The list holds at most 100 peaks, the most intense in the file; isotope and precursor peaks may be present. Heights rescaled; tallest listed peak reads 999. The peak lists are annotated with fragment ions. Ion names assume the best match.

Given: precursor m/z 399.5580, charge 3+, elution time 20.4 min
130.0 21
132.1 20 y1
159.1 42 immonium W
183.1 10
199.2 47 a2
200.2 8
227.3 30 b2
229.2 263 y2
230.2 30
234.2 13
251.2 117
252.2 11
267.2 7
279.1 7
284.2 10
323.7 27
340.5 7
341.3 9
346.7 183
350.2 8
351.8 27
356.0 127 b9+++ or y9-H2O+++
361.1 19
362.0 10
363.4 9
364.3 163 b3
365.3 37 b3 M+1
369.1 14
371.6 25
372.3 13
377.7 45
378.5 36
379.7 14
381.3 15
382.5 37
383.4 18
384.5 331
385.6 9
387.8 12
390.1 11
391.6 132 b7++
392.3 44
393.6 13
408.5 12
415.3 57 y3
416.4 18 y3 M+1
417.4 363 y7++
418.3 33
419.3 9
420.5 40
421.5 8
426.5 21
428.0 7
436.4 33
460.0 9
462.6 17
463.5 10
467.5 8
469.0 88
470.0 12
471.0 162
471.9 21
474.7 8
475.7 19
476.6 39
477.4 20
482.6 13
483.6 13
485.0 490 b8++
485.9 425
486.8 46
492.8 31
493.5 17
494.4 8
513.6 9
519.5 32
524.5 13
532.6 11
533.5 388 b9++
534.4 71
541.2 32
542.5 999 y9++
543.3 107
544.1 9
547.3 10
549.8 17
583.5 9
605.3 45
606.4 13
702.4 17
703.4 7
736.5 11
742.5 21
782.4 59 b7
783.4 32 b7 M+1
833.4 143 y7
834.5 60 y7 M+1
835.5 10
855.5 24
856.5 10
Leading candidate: LLHPPSHWPL [near certain]
Mods: none
Chemical formula: C59H85N15O12
Theoretical neutral mass: 1195.6502 Da
Mass error: +1.6 ppm
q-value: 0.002
From protein: Catenin beta-1 (CTNNB1, P35222)
Order not fixed by the main ion series: P4-H7

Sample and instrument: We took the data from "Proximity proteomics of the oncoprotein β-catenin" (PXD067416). The sample was taken from Homo sapiens. Transfected 293T cells were labelled with biotin, lysed in RIPA buffer, and biotinylated proteins were captured on streptavidin beads and digested on-bead with trypsin. Peptides were run on nano-LC C18 (60 min) with Orbitrap Velos Pro data-dependent CID. Sample details: strain: HEK293T; material: cells, streptavidin pull-down of biotinylated proteins; genotype: BioID-CTNNB1 fusion, transient; treatment: biotin; dose: 50 µM biotin; time: 18 h biotin labelling; medium: DMEM with 10% fetal bovine serum. Proteolysis: trypsin. MS instrument: LTQ Orbitrap Velos | fragmentation: CID. MS2 resolution: low (0.5 m/z tolerance).